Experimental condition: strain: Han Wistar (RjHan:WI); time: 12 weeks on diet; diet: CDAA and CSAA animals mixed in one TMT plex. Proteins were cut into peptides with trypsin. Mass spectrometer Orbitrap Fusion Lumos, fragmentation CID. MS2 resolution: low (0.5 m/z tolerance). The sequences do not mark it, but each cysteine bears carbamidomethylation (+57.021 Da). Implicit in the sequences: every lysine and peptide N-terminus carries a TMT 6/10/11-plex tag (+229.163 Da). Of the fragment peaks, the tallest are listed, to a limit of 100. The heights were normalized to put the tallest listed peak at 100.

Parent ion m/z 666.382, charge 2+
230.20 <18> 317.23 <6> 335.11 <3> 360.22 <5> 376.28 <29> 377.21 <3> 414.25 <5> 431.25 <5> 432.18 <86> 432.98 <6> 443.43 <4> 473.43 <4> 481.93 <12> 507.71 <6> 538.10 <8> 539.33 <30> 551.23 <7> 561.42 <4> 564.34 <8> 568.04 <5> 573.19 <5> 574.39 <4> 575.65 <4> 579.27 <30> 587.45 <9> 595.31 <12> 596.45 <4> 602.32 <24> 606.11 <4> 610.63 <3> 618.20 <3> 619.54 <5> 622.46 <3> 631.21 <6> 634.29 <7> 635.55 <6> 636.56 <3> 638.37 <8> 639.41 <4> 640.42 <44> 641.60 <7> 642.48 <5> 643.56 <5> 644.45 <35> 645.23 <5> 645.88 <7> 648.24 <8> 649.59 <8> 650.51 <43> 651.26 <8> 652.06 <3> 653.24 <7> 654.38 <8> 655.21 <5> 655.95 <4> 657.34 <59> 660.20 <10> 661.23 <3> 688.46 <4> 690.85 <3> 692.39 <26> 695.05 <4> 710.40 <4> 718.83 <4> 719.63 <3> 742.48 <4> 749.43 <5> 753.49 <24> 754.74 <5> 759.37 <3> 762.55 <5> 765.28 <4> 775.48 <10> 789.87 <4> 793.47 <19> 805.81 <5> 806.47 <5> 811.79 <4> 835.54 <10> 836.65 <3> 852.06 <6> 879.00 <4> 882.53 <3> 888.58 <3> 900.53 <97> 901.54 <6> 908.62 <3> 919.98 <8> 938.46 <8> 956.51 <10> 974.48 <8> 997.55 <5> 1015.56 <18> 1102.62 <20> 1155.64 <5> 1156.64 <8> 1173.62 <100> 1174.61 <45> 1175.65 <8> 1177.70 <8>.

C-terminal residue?
Lysine [K].

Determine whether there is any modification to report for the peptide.
No, none.

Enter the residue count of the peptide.
Residue count: 7.

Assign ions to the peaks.
b1 = 317.23, y1 = 376.28, b2-H2O = 414.25, b2 = 432.18, b2 iso1 = 432.98, y2 = 539.33, a3 = 551.23, b3 = 579.27, y3-H2O = 622.46, y3 = 640.42, y3 iso1 = 641.60, precursor-H2O 2+ = 657.34, b4 = 692.39, y4 = 753.49, b5-H2O = 775.48, b5 = 793.47, y5-H2O = 882.53, y5 = 900.53, y5 iso1 = 901.54, b6-H2O = 938.46, b6 = 956.51, y6-H2O = 997.55, y6 = 1015.56

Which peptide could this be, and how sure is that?
SDFLTYK [confident, 99%]

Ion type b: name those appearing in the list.
b1, b2, b3, b4, b5 and b6.

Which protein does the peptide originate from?
Cathepsin B (Ctsb, P00787), residues 257 to 263.

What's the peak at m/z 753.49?
Ion y4 is the peak at m/z 753.49: the last 4 residues (LTYK), charge 1+.

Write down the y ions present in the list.
y1, y2, y3, y4, y5 and y6.